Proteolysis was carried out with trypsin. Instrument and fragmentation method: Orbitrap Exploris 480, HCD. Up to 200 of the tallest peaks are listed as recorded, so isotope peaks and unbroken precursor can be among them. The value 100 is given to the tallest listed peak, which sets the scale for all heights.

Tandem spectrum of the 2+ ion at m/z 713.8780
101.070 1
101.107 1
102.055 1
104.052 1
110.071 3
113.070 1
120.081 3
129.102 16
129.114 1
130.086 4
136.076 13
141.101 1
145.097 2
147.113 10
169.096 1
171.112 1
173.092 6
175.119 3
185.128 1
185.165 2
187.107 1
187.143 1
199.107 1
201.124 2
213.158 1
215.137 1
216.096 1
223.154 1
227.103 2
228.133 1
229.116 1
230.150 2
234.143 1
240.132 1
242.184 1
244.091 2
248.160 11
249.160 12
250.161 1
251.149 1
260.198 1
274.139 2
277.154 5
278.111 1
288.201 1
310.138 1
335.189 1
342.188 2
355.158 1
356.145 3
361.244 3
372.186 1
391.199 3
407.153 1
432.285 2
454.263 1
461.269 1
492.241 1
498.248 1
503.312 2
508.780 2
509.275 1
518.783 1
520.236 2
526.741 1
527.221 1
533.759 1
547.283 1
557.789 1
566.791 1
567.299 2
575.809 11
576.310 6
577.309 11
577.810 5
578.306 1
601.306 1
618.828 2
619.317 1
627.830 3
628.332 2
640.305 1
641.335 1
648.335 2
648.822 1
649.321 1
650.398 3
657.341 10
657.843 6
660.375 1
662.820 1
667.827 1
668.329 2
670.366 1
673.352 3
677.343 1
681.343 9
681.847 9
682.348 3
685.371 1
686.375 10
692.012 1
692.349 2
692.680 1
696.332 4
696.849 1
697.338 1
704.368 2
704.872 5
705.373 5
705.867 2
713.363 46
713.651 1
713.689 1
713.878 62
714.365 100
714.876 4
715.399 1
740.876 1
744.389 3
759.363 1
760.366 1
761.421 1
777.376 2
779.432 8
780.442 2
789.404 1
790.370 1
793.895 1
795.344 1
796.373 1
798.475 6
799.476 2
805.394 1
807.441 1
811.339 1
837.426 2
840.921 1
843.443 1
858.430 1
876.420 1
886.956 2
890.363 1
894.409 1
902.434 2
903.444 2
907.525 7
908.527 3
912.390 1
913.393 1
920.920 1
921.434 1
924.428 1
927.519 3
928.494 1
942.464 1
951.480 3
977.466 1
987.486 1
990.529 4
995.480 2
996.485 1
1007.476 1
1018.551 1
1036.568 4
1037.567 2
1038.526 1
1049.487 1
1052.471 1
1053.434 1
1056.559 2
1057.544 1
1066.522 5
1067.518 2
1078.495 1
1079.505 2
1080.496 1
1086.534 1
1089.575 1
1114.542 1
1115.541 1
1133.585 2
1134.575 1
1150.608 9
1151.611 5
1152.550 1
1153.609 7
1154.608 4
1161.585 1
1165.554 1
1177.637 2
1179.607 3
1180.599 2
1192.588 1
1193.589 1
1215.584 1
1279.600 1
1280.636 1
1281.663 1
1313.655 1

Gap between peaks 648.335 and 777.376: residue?
Peak-to-peak difference 129.041; matches glutamate (E), residue mass 129.043.

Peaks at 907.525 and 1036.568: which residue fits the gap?
The separation is 129.043, consistent with glutamate (E) at residue mass 129.043.

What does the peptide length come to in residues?
Its length is 12 residues.

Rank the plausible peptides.
  LYNEKEFAALTK, 90%

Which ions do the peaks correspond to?
101.107,imm K
102.055,imm E
120.081,imm F
129.102,y1-H2O
130.086,y1-NH3
136.076,imm Y
147.113,y1
185.128,AL internal
187.143,LT-CO internal
215.137,LT internal
216.096,NE-CO internal
230.150,y2-H2O
244.091,NE internal
248.160,y2
249.160,a2
250.161,a2 iso1
277.154,b2
278.111,YN internal
361.244,y3
372.186,NEK internal
391.199,b3
407.153,YNE internal
432.285,y4
454.263,y8²⁺
498.248,b8²⁺
503.312,y5
518.783,y9²⁺
520.236,b4
533.759,b9²⁺
567.299,y10-NH3²⁺
575.809,y10²⁺
576.310,y10²⁺ iso1
648.335,b5
648.822,y11-NH3²⁺
649.321,y11-NH3²⁺ iso1
657.341,y11²⁺
657.843,y11²⁺ iso1
704.872,precursor-H2O²⁺
705.373,precursor-NH3²⁺
713.878,precursor²⁺
759.363,b6-H2O
760.366,b6-H2O iso1
761.421,y7-H2O
777.376,b6
779.432,y7
780.442,y7 iso1
907.525,y8
908.527,y8 iso1
977.466,b8-H2O
995.480,b8
996.485,b8 iso1
1018.551,y9-H2O
1036.568,y9
1037.567,y9 iso1
1038.526,a9
1049.487,b9-NH3
1066.522,b9
1067.518,b9 iso1
1133.585,y10-NH3
1150.608,y10
1151.611,a10
1161.585,b10-H2O
1179.607,b10
1280.636,b11
Likely interfering peptide: TATPEEPDQVVIK, charge 2, m/z 713.88; its peaks: b2 173.092, y2 260.198, b3 274.139, y7 798.475, y8 927.519, y9 1056.559, y10 1153.609